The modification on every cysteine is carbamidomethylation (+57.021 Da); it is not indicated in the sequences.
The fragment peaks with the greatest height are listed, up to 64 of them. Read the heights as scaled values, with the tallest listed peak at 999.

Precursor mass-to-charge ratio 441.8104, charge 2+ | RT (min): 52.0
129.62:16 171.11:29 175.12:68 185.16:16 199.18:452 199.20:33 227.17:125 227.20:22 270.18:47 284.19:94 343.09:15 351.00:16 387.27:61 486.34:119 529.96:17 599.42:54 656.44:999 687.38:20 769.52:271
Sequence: ILGLVLVR (99%)
Molecular formula: C42H79N11O9
Calculated mass: 881.6062 Da
Share of listed intensity explained: 94%
Backbone bonds with an ion: 6 of 7
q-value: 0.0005
Protein: Probable small nuclear ribonucleoprotein-associated protein B (snr-2, P91918)
Taxon: Caenorhabditis elegans
Residues the ladder does not order: L6-V7
Peaks accounted for: 175.12 [y1], 387.27 [y3], 486.34 [y4], 599.42 [y5], 656.44 [y6], 769.52 [y7], 227.17 [b2], 284.19 [b3], 199.18 [a2], 171.11 [internal LG], 270.18 [internal GLV]

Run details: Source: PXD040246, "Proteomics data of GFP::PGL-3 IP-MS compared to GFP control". Organism(s): Caenorhabditis elegans. Sample conditions: material: embryos; treatment: heat stress (26 °C); extract: GFP-Trap immunoprecipitation. Enzyme: trypsin. The instrument in this experiment was Orbitrap Exploris 480; ions were fragmented by HCD.